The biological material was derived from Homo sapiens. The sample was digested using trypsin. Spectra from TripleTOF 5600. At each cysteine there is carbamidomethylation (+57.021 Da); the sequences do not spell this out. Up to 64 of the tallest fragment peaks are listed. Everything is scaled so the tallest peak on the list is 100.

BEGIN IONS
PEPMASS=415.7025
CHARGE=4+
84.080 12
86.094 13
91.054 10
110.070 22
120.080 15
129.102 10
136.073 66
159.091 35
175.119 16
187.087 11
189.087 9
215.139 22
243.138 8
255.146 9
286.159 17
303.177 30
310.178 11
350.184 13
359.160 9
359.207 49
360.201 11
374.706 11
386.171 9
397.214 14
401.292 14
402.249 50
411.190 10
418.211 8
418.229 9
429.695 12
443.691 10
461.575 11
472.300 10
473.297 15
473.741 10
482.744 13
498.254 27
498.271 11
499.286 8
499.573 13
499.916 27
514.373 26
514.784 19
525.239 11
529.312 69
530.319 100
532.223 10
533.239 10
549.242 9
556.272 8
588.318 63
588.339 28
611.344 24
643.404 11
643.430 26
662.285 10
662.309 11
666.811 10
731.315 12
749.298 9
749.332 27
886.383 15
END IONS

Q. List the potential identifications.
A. {"YNRDFESHITSYK": 0.99}

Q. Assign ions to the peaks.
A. 136.073 -> immonium Y; 498.254 -> y4; 611.344 -> y5; 110.070 -> immonium H; 120.080 -> immonium F; 397.214 -> y3; 86.094 -> immonium L/I; 499.573 -> y12+++; 482.744 -> y8++; 84.080 -> immonium K-NH3; 310.178 -> y2; 374.706 -> y6++; 411.190 -> precursor-H2O++++; 129.102 -> y1-H2O; 666.811 -> b11-H2O++; 473.741 -> y8-H2O++; 532.223 -> b4-NH3; 549.242 -> b4; 556.272 -> y9++; 418.211 -> y7++

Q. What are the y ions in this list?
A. y2, y3, y4, y5, y6, y7, y8, y9 and y12.

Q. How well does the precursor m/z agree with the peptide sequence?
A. +7.2 ppm, based on a calculated m/z of 415.6995.

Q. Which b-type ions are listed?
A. b4.